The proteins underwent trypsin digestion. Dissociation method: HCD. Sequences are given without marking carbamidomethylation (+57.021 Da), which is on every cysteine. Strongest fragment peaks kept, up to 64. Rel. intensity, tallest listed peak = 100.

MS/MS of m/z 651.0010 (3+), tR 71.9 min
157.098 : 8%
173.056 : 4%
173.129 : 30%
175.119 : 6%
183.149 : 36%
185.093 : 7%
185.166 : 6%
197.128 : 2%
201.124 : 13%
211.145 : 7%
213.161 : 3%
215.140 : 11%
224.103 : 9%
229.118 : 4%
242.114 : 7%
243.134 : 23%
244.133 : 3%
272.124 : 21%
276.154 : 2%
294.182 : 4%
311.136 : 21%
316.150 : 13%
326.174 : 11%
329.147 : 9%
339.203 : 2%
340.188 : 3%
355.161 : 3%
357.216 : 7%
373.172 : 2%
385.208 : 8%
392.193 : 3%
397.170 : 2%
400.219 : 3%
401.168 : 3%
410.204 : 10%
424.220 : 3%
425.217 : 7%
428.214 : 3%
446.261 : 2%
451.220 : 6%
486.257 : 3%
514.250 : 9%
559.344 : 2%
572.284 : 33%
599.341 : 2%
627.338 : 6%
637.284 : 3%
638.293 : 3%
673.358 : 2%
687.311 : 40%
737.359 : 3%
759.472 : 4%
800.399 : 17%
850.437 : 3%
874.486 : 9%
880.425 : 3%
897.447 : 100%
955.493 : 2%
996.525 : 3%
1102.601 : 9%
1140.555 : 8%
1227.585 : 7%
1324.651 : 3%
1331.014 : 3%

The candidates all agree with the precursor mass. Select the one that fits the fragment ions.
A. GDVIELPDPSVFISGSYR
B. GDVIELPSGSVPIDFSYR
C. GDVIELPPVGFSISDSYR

B (GDVIELPSGSVPIDFSYR). b and y ions that find a matching peak: 9 for A, 15 for B and 9 for C.

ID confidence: secure
Explained peaks: {"internal-PS-CO": 157.098, "b2+": 173.056, "y1+": 175.119, "internal-LP-CO": 183.149, "internal-PS": 185.093, "internal-VI-CO": 185.166, "internal-VP": 197.128, "internal-LP": 211.145, "internal-VI": 213.161, "internal-IE-CO": 215.140, "internal-PSG-H2O": 224.103, "internal-ID": 229.118, "internal-PSG": 242.114, "internal-IE": 243.134, "a3+": 244.133, "b3+": 272.124, "internal-PID": 326.174, "internal-PSGS": 329.147, "internal-ELP": 340.188, "a4+": 357.216, "b4+": 385.208, "y6-NH3++": 392.193, "y3+": 425.217, "internal-PSGSV": 428.214, "a5+": 486.257, "b5+": 514.250, "y4+": 572.284, "a6+": 599.341, "b6+": 627.338, "y5+": 687.311, "y6+": 800.399, "b9-H2O+": 850.437, "y7-NH3+": 880.425, "y7+": 897.447, "y8+": 996.525, "y10+": 1140.555, "y11+": 1227.585, "y12+": 1324.651}
Looks chimeric with: SLDLDSIIAEVK/2 at m/z 651.86, with b2+ 201.124, b3+ 316.150, y4+ 446.261, y5+ 559.344, y8+ 874.486, y10+ 1102.601